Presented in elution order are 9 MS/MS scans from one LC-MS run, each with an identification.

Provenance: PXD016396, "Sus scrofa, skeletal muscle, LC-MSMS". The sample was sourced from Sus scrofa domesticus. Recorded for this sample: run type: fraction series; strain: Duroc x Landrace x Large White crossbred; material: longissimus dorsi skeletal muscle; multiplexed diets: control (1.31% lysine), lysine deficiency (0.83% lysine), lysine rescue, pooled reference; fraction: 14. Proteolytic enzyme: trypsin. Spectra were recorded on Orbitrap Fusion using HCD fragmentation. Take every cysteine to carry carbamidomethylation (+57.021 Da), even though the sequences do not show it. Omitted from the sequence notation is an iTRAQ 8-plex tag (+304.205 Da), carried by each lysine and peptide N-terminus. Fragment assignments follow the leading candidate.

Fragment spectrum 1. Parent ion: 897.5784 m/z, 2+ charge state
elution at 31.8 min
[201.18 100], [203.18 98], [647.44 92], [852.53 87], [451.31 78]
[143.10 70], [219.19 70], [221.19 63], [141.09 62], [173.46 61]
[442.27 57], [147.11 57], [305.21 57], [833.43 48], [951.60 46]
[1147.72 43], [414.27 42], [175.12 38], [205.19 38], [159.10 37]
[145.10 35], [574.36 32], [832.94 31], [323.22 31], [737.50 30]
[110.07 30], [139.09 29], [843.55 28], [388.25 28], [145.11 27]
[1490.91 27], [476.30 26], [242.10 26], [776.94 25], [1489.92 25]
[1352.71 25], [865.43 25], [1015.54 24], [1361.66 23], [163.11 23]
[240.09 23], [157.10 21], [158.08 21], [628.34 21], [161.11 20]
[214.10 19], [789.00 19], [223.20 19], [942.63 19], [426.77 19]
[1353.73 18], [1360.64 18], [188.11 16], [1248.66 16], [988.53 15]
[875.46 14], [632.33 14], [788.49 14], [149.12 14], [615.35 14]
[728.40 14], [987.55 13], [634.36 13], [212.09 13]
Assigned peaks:
m/z 305.21: intact tag
m/z 451.31: y1
m/z 574.36: b5++
m/z 647.44: y3
m/z 737.50: b1
m/z 843.55: y5
m/z 852.53: b2
m/z 942.63: y6
m/z 951.60: b3
m/z 1147.72: b5
Peptide call: KDVPVPVK
Estimated probability: 95%
Theoretical neutral mass: 1793.1543 Da | Precursor error: -6.7 ppm | Backbone bonds with an ion: 5 of 7 | Observed mass: 1793.142 Da

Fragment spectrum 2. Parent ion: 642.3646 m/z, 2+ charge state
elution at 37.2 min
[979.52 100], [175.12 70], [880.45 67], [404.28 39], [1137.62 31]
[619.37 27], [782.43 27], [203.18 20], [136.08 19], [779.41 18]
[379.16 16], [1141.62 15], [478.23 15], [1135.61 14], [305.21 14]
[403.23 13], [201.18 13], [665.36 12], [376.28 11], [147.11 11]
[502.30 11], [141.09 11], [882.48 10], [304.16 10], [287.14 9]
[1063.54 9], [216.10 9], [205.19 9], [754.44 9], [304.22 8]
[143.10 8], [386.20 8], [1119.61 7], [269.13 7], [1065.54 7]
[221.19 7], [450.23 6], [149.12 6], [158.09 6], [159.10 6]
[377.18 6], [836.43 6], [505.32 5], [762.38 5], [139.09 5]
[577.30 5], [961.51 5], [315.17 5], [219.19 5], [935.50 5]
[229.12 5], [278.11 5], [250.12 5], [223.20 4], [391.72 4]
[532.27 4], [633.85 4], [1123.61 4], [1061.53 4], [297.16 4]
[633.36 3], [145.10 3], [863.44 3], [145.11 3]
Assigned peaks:
m/z 136.08: Imm-Y
m/z 158.09: y1-NH3
m/z 175.12: y1
m/z 216.10: TN internal
m/z 229.12: VE internal
m/z 250.12: NY-CO internal
m/z 278.11: NY internal
m/z 287.14: y2-NH3
m/z 304.16: y2
m/z 376.28: a1
m/z 377.18: NYV internal
m/z 379.16: TNY internal
m/z 386.20: y3-NH3
m/z 403.23: y3
m/z 404.28: b1
m/z 478.23: TNYV internal
m/z 502.30: y4
m/z 505.32: b2
m/z 619.37: b3
m/z 633.36: precursor-H2O++
m/z 633.85: precursor-NH3++
m/z 665.36: y5
m/z 754.44: a4
m/z 762.38: y6-NH3
m/z 779.41: y6
m/z 782.43: b4
m/z 880.45: y7
Peptide call: VTNYVVER
Estimated probability: 99%
Theoretical neutral mass: 1282.7188 Da | Precursor error: -3.2 ppm | Backbone bonds with an ion: 7 of 7 | Observed mass: 1282.715 Da

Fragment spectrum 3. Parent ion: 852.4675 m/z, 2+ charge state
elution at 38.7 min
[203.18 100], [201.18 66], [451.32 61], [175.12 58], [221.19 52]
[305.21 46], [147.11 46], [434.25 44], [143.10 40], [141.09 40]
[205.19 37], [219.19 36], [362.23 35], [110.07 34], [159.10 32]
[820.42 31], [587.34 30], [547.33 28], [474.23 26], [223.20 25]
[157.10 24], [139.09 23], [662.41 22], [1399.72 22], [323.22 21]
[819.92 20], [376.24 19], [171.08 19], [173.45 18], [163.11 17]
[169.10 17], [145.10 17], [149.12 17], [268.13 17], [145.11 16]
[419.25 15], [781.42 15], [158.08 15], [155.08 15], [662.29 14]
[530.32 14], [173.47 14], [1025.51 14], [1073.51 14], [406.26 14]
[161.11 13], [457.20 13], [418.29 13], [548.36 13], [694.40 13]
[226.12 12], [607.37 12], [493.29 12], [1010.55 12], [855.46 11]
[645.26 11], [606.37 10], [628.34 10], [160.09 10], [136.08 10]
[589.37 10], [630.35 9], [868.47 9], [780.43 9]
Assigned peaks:
m/z 406.26: a1
m/z 434.25: b1
m/z 451.32: y1
m/z 547.33: b2
m/z 662.41: y3
m/z 694.40: b3
m/z 868.47: b5
m/z 1010.55: y7
Peptide call: ELFSSSSPNK
Estimated probability: 90%
Theoretical neutral mass: 1702.9351 Da | Precursor error: -8.6 ppm | Backbone bonds with an ion: 6 of 9 | Protein's organism: Sus scrofa | Observed mass: 1702.920 Da

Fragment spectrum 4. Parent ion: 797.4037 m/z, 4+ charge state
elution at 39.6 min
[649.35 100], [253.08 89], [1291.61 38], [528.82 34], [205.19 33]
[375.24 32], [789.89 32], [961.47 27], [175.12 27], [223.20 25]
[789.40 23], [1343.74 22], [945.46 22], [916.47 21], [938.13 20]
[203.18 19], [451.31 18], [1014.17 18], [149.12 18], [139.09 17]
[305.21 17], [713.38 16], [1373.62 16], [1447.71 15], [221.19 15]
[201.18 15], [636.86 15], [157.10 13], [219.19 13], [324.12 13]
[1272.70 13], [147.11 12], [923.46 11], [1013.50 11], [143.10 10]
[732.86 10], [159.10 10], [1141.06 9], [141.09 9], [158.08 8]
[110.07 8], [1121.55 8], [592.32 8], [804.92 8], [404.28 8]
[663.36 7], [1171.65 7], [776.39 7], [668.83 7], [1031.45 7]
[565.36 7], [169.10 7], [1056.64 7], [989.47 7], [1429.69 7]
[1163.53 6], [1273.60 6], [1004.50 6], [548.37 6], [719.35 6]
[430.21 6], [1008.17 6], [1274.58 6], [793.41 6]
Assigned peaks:
m/z 175.12: y1
m/z 375.24: y3
m/z 592.32: b3
m/z 649.35: y12++
m/z 663.36: b4
m/z 668.83: b10++
m/z 732.86: b11++
m/z 789.89: b12++
m/z 804.92: y15++
m/z 916.47: y8
m/z 938.13: b24+++
m/z 945.46: b15++
m/z 1141.06: y21++
m/z 1447.71: b11-NH3
Peptide call: ASEASRPMMAQNPVDAPGRPEVTDVTR
Estimated probability: 90%
Theoretical neutral mass: 3185.5864 Da | Precursor error: -0.2 ppm | Backbone bonds with an ion: 10 of 26 | Observed mass: 3185.586 Da

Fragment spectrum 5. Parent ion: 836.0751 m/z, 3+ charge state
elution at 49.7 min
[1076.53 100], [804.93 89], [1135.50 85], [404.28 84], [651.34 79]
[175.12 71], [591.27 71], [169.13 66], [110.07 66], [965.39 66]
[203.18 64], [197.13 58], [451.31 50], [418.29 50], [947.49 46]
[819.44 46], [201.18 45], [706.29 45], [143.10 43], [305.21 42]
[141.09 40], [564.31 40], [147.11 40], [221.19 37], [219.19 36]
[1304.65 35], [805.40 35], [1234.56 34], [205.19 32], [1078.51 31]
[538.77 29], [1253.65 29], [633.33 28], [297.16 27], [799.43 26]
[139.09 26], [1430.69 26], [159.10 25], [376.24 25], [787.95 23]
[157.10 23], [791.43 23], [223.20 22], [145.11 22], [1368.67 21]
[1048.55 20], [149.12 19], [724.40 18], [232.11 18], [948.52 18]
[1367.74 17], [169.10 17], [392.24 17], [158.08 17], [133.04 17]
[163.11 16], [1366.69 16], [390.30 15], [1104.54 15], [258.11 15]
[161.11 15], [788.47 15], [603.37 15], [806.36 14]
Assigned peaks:
m/z 133.04: Imm-C(cam)
m/z 175.12: y1
m/z 232.11: y3++
m/z 297.16: PAQ internal
m/z 404.28: b1
m/z 564.31: b2
m/z 591.27: y4
m/z 633.33: b3-H2O
m/z 651.34: b3
m/z 706.29: y5
m/z 819.44: b5
m/z 947.49: b6
m/z 965.39: y7
m/z 1076.53: b7
m/z 1135.50: y9
m/z 1234.56: y10
m/z 1430.69: y12
Peptide call: VCSPAQEPVVGICVDQCQR
Estimated probability: 99%
Theoretical neutral mass: 2505.2081 Da | Precursor error: -1.8 ppm | Backbone bonds with an ion: 13 of 18 | Observed mass: 2505.203 Da

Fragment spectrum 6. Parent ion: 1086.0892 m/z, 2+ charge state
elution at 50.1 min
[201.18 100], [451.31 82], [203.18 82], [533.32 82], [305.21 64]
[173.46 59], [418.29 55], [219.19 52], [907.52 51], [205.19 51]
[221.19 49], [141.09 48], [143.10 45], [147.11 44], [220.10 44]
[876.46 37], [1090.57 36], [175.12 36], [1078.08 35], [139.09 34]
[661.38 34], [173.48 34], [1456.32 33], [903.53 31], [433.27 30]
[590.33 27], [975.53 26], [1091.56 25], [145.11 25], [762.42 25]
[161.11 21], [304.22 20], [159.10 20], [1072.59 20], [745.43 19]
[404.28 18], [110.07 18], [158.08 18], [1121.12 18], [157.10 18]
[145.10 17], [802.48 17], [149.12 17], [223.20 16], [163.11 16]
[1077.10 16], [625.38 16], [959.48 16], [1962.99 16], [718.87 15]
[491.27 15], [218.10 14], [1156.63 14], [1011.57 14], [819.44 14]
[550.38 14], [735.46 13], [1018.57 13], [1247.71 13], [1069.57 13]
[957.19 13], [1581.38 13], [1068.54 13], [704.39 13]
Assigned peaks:
m/z 418.29: b1
m/z 451.31: y1
m/z 533.32: b2
m/z 550.38: y2
m/z 661.38: b3
m/z 735.46: y4
m/z 762.42: b4
m/z 819.44: b5
m/z 876.46: b6
m/z 975.53: b7
m/z 1077.10: precursor-H2O++
m/z 1090.57: b8
Peptide call: LDQTGGVDFQAANVK
Estimated probability: 99%
Theoretical neutral mass: 2170.1844 Da | Precursor error: -9.4 ppm | Backbone bonds with an ion: 11 of 14 | Observed mass: 2170.164 Da

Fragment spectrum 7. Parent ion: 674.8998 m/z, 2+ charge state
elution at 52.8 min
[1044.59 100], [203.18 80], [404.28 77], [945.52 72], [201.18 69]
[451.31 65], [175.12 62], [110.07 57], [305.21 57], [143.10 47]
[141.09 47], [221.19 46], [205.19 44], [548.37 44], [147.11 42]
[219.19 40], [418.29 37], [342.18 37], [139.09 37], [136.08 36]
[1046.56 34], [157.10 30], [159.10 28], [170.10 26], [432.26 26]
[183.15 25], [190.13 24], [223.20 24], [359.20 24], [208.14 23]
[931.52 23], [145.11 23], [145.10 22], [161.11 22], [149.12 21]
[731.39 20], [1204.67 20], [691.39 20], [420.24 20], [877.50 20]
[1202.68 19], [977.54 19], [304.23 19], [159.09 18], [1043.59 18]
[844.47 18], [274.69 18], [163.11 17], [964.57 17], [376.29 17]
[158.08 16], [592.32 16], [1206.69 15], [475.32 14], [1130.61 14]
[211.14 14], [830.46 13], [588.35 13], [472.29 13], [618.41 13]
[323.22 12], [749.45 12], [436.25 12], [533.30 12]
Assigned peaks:
m/z 175.12: y1
m/z 342.18: y3-NH3
m/z 359.20: y3
m/z 376.29: a1
m/z 404.28: b1
m/z 472.29: y4
m/z 618.41: b3
m/z 731.39: y6
m/z 749.45: b4
m/z 844.47: y7
m/z 945.52: y8
Peptide call: VTLMQLPSR
Estimated probability: 99%
Theoretical neutral mass: 1347.7851 Da | Precursor error: -0.0 ppm | Backbone bonds with an ion: 7 of 8 | Observed mass: 1347.785 Da

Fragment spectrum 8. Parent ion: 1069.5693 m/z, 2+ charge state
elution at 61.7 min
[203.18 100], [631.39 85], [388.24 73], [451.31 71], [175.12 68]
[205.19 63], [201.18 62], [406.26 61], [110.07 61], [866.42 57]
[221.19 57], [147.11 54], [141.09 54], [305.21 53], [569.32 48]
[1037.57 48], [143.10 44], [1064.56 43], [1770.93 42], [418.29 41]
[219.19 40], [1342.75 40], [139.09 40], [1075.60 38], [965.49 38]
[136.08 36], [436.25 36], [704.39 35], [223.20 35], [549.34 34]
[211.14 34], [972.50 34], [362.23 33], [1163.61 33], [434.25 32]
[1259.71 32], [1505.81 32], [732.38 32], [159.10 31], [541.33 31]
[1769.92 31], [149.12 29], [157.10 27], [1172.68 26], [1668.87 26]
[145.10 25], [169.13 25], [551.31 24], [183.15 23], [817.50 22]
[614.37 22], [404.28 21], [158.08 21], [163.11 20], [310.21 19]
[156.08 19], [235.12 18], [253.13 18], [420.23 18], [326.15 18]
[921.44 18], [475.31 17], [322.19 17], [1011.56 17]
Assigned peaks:
m/z 136.08: Imm-Y
m/z 175.12: y1
m/z 310.21: VPI internal
m/z 322.19: y2
m/z 406.26: b1
m/z 541.33: a2
m/z 549.34: y10-H2O++
m/z 551.31: b2-H2O
m/z 569.32: b2
m/z 614.37: y5-NH3
m/z 631.39: y5
m/z 704.39: a3
m/z 732.38: b3
m/z 817.50: y7
m/z 1037.57: precursor-CH4SO++
m/z 1172.68: y11
m/z 1259.71: y12
m/z 1342.75: y13-CH4SO
m/z 1505.81: y14-CH4SO
m/z 1668.87: y15-CH4SO
Peptide call: TYYM[+15.9949]SGGLQSVPIVFR
Estimated probability: 99%
Theoretical neutral mass: 2137.1185 Da | Precursor error: +2.6 ppm | Backbone bonds with an ion: 9 of 15 | Protein's organism: Sus scrofa | Observed mass: 2137.124 Da

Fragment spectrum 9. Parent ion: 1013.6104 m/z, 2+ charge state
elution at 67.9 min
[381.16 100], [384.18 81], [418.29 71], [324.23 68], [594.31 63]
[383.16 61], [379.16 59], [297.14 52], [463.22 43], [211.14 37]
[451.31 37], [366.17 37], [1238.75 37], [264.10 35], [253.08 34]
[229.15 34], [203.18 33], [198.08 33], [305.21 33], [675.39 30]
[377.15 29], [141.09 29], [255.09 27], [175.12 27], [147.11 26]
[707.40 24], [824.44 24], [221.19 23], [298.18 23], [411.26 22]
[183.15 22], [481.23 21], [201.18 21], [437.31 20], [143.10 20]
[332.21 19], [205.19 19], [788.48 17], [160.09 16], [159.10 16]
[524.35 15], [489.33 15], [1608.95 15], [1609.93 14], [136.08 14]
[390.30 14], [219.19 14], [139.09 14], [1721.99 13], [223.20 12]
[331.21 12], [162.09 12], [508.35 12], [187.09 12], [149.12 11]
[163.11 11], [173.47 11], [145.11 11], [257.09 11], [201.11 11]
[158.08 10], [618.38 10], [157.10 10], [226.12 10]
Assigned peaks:
m/z 175.12: y1
m/z 390.30: a1
m/z 418.29: b1
m/z 489.33: b2
m/z 618.38: b3
m/z 675.39: b4
m/z 788.48: b5
m/z 1238.75: y11
m/z 1608.95: y15
Peptide call: IAEGIPQLLIVLTADR
Estimated probability: 90%
Theoretical neutral mass: 2025.2141 Da | Precursor error: -3.9 ppm | Backbone bonds with an ion: 6 of 15 | Observed mass: 2025.206 Da